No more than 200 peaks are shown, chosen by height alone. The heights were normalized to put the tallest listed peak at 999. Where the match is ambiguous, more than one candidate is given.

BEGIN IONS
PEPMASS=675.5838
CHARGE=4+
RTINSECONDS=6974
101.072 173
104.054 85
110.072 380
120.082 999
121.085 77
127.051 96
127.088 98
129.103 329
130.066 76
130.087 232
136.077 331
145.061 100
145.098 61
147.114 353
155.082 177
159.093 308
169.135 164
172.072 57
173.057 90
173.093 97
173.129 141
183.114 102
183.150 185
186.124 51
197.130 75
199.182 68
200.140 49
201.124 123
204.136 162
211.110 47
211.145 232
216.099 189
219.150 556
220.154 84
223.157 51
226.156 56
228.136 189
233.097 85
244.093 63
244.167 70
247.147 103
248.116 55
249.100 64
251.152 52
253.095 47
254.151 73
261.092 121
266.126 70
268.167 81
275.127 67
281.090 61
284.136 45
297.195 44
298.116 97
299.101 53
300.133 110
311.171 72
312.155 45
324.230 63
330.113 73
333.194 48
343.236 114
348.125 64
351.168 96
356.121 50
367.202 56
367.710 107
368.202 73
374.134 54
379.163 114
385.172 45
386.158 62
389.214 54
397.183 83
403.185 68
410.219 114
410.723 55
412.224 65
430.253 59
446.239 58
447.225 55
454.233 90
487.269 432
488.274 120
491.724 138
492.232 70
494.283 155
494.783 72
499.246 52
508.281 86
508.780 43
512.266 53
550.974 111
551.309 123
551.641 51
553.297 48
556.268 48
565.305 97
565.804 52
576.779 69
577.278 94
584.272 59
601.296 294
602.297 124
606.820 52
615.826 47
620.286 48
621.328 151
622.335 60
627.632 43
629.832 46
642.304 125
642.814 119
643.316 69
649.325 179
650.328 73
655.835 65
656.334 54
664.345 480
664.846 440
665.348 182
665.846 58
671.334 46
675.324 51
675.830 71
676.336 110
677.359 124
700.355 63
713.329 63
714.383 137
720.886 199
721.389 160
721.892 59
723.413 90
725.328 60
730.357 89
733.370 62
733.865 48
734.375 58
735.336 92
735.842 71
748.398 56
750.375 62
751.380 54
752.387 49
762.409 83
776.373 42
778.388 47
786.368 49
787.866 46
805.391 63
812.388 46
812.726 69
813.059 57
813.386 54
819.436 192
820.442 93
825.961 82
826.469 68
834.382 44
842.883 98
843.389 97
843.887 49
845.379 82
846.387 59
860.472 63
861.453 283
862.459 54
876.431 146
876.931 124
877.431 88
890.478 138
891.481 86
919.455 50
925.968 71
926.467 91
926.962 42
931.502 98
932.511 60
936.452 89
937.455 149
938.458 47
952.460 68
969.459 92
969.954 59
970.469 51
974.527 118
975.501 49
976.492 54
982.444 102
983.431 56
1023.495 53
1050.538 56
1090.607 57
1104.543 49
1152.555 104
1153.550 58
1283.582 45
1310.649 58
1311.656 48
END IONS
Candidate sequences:
1. FVQHHIGPVNTWMGLHDQN(deam)GPWK [good, 95%]
Share of listed intensity explained: 38% | Protein match: Asialoglycoprotein receptor 1 (ASGR1, P07306) | Position in protein: 200-222 | Measured neutral mass: 2698.306 Da | Residues whose order the peaks leave open: F1-V2, Q3-H4, P8-V9, G14-L15, Q18-N19, G20-P21
Annotation: imm(F) (120.08), a2 (219.15), y4 (487.27), imm(H) (110.07), y1 (147.11), y1-H2O (129.10), imm(W) (159.09), y1-NH3 (130.09), b7 (819.44), b5 (649.33), imm(Q) (101.07), a5 (621.33), y8(2+) (491.72), y11(2+) (642.30), y4 iso1 (488.27), b7(2+) (410.22), y10 (1152.56), b2 (247.15), y8 (982.44), y14(2+) (842.88), b10(2+) (565.31), y14(2+) iso1 (843.39), y10(2+) iso1 (577.28), b7 iso1 (820.44), y17(2+) (969.46), y12(2+) (735.34), y6 (730.36), b9(2+) (508.28), imm(M) (104.05), a2 iso1 (220.15), b6 (762.41), y7 (845.38), int(IGP) (268.17), imm(F) iso1 (121.09), b5 iso1 (650.33), int(GPV) (254.15), int(PVN) (311.17), y12(2+) iso1 (735.84), y10(2+) (576.78), int(QHH) (403.19), int(PVNT) (412.22), y6-NH3 (713.33), b12-NH3(2+) (700.36), a5 iso1 (622.34), y17(2+) iso1 (969.95), y7 iso1 (846.39), y10 iso1 (1153.55), b7(2+) iso1 (410.72), b4 (512.27), b11-H2O(2+) (606.82), b10(2+) iso1 (565.80), b16-NH3(2+) (919.46), y14(2+) iso2 (843.89), y2 (333.19), b11(2+) (615.83), y11 (1283.58), b9(2+) iso1 (508.78), y16(3+) (627.63)

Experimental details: Taxon: Homo sapiens. Protein cleavage by trypsin. The peptide ions were fragmented by HCD.